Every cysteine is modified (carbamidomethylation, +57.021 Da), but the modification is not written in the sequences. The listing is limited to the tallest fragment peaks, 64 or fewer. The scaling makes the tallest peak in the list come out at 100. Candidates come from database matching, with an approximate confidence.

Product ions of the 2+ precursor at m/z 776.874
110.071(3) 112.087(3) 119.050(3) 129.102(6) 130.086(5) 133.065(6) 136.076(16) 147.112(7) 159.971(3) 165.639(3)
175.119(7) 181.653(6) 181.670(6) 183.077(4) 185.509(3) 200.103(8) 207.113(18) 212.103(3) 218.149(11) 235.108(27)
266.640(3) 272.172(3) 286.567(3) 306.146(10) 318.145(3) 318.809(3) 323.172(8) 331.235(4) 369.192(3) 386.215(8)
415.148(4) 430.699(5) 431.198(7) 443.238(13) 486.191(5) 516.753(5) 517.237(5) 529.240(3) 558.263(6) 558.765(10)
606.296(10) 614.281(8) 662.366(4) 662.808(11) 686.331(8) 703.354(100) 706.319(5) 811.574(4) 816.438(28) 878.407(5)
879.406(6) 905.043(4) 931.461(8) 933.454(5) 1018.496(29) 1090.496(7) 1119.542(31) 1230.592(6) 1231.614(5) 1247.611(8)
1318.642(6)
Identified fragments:
112.09  R-NH3 immonium
136.08  Y immonium
175.12  y1+
200.10  int. AQ
207.11  a2+
212.10  int. GPG
235.11  b2+
306.15  b3+
318.15  int. PYG
369.19  y4-NH3+
386.22  y4+
443.24  y5+
517.24  b5-H2O+
529.24  int. PYGPGG
606.30  y6+
686.33  y7-NH3+
703.35  y7+
816.44  y8+
931.46  y9+
1018.50  y10+
1119.54  y11+
1247.61  y12+
1318.64  y13+
Candidates:
1) YAAQTSDIPYGPGGR (prob. 99%)
Elemental formula: C68H101N19O23 | Calculated monoisotopic mass: 1551.7318 Da | Bonds covered: 11 of 14 | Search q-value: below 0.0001 | Source protein: Esterase LipQ (lipQ, I6Y9F7) | Residues: 136-150 | Precursor neutral mass: 1551.733 Da

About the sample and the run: The sample analysed here came from Mycobacterium tuberculosis H37Rv. Digest: trypsin. Data were collected on Orbitrap Eclipse.